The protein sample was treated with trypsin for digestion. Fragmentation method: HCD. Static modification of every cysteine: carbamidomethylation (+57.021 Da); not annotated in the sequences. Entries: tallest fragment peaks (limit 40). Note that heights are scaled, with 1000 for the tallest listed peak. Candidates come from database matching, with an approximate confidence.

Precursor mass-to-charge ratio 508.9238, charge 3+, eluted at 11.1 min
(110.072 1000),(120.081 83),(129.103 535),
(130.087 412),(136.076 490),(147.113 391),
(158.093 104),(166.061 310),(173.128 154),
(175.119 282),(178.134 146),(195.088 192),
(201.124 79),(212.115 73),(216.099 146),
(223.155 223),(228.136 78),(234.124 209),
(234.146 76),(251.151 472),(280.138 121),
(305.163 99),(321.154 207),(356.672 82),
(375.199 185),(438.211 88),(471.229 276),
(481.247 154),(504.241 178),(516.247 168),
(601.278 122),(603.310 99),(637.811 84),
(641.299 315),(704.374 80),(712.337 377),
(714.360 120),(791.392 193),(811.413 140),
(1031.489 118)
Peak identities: y1 (147.113) | y4 (375.199) | y5 (504.241) | y6 (641.299) | y6++ (321.154) | y7 (712.337) | y7++ (356.672) | y8 (811.413) | y10 (1031.489) | y10++ (516.247) | y13++ (637.811) | y14+++ (471.229) | b2 (251.151) | b7 (714.360) | y1-H2O (129.103) | y1-NH3 (130.087) | a2 (223.155) | HG internal (195.088) | immonium H (110.072) | immonium Y (136.076)
Best match: LHGSVGYVAHENGGK
Reliability: very strong
Modifications: none
Monoisotopic mass: 1523.7481 Da
Precursor mass error: +1.0 ppm
Explained intensity: 69%
Backbone bonds with an ion: 9 of 14
Observed mass: 1523.750 Da